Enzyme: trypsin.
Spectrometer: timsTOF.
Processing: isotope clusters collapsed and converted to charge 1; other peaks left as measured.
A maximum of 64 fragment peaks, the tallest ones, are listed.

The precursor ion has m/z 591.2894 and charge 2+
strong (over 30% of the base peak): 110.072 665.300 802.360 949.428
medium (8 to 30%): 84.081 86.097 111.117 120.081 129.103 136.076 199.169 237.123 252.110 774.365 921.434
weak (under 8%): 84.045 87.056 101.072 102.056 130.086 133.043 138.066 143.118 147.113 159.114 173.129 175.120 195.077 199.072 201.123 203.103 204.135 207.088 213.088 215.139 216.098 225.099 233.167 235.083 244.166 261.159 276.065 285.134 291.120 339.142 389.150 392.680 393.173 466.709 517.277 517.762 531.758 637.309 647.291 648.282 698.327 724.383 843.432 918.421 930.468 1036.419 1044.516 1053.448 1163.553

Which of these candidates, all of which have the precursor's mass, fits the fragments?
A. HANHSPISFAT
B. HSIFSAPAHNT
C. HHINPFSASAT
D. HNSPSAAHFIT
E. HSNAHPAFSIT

Pick D, HNSPSAAHFIT.

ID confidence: 0.99
Identified fragments: 86.097: immonium L/I, 87.056: immonium N, 102.056: y_1-H2O, 110.072: immonium H, 120.081: immonium F, 215.139: y_2-H2O, 233.167: int. FI-CO, 235.083: b_2-NH3, 252.110: b_2, 261.159: int. FI, 285.134: int. HF, 339.142: b_3, 392.680: b_8-H2O++, 393.173: b_8-NH3++, 466.709: b_9-NH3++, 517.277: y_4, 531.758: b_10++, 637.309: a_7, 647.291: b_7-H2O, 665.300: b_7, 774.365: a_8, 802.360: b_8, 843.432: y_8, 921.434: a_9, 930.468: y_9, 949.428: b_9, 1044.516: y_10